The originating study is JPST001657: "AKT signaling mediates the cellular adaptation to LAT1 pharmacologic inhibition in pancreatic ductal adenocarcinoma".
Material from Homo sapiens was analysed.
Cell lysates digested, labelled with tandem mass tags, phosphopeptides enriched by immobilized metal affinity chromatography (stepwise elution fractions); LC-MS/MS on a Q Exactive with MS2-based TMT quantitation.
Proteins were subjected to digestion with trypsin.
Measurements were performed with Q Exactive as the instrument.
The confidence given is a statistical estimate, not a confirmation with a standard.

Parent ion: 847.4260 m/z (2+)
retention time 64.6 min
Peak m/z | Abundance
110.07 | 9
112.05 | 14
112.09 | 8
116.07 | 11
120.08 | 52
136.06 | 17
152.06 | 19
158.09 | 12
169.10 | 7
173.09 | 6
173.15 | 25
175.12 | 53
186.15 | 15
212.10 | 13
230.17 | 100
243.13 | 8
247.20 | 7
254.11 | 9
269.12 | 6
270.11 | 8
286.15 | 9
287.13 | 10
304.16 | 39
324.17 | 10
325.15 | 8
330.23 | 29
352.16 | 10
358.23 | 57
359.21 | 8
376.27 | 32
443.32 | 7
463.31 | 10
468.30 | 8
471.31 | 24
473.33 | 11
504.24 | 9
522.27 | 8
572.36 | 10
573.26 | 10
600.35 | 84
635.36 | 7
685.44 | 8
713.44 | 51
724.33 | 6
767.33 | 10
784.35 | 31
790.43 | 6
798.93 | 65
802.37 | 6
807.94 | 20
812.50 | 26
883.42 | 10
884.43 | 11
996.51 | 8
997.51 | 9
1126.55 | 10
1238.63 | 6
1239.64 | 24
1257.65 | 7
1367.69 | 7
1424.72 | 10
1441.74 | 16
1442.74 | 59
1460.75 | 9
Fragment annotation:
* 112.09 = imm. R-NH3
* 158.09 = y1-NH3
* 175.12 = y1
* 230.17 = whole tag
* 286.15 = y2-H2O
* 287.13 = y2-NH3
* 304.16 = y2
* 330.23 = a1
* 358.23 = b1
* 443.32 = a2
* 471.31 = b2
* 504.24 = y4
* 572.36 = a3
* 573.26 = y5-H3PO4
* 600.35 = b3
* 685.44 = a4
* 713.44 = b4
* 784.35 = y7-H3PO4
* 812.50 = b5
* 883.42 = y8-H3PO4
* 884.43 = y8-H3PO4 isotope
* 996.51 = y9-H3PO4
* 997.51 = y9-H3PO4 isotope
* 1238.63 = y11-H3PO4
ID: [+229.1629]-QLEIVPNS[+79.9663]AEER (99%)
Mods: a TMT 6/10/11-plex tag on the N-terminus and phosphorylation on S8 | Error: +5.2 ppm | Cleavages seen: 8 of 11 | Protein match: Alpha-S1-casein (CSN1S1, P02662) | Neutral mass: 1692.837 Da | Peptide ends: one end was not made by the enzyme | Residues whose order the peaks leave open: P6-S8, A9-E10